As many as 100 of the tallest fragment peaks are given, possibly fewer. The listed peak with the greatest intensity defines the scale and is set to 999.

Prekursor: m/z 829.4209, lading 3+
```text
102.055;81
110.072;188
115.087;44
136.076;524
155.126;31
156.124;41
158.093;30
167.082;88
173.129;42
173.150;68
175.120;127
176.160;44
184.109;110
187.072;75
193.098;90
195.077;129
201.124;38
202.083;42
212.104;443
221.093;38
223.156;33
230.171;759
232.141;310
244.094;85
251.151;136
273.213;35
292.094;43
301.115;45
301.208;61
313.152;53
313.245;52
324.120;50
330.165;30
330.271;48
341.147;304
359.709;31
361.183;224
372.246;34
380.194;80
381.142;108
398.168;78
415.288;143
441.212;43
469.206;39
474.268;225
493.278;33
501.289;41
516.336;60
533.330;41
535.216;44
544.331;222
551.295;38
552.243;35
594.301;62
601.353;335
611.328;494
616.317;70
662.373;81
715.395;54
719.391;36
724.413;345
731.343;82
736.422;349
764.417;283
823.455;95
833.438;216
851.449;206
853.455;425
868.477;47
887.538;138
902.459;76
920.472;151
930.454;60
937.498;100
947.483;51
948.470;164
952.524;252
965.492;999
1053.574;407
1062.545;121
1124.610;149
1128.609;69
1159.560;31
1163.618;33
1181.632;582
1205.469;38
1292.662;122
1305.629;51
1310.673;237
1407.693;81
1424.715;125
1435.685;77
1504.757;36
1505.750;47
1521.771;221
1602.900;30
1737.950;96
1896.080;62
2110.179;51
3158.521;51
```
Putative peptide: K(+229.16)GEGYSNPNEGATVEIHLEGR 0.70; else (+229.16)-KGEGYSNPNEGATVEIHLEGR 0.30
Positional isomers that this scan does not fully resolve.
Protein match: Peptidyl-prolyl cis-trans isomerase FKBP5 (FKBP5, Q13451)
Assignments, assuming the first: 102.055 -> E immonium; 110.072 -> H immonium; 136.076 -> Y immonium; 158.093 -> y1-17; 173.129 -> internal-TV-28; 175.120 -> y1; 184.109 -> internal-NP-28; 187.072 -> internal-GE; 193.098 -> internal-GY-28; 201.124 -> internal-TV; 202.083 -> internal-SN; 212.104 -> internal-NP; 221.093 -> internal-GY; 223.156 -> internal-IH-28; 230.171 -> whole tag; 232.141 -> y2; 244.094 -> internal-NE; 251.151 -> internal-IH; 301.115 -> internal-NEG; 330.165 -> internal-TVE; 330.271 -> a1; 341.147 -> internal-PNE; 361.183 -> y3; 380.194 -> internal-EIH; 398.168 -> internal-PNEG; 415.288 -> b2; 469.206 -> internal-PNEGA; 474.268 -> y4; 493.278 -> internal-EIHL; 516.336 -> a3; 544.331 -> b3; 594.301 -> y5-17; 601.353 -> b4; 611.328 -> y5; 724.413 -> y6; 736.422 -> a5; 764.417 -> b5; 823.455 -> a6; 833.438 -> b6-18; 851.449 -> b6; 853.455 -> y7; 937.498 -> a7; 947.483 -> b7-18; 948.470 -> b7-17; 952.524 -> y8; 965.492 -> b7; 1053.574 -> y9; 1062.545 -> b8; 1124.610 -> y10; 1159.560 -> b9-17; 1163.618 -> y11-18; 1181.632 -> y11; 1292.662 -> y12-18; 1305.629 -> b10; 1310.673 -> y12; 1407.693 -> y13-17; 1424.715 -> y13; 1504.757 -> y14-17; 1505.750 -> y14-17+i; 1521.771 -> y14

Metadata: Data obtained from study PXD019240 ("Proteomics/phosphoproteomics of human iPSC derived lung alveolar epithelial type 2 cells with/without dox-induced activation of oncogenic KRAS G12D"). Biological source: Homo sapiens. Sample details: strain: iPSC line with NKX2-1 GFP and SFTPC tdTomato reporters; material: iPSC-derived alveolar epithelial type 2 cells; genotype: doxycycline-inducible KRAS G12D in AAVS1; extract: whole proteome; tmt mix: doxycycline vs vehicle. Digest: trypsin. Note that the instrument was Q Exactive HF-X. Processing: isotope clusters collapsed and converted to charge 1; other peaks left as measured.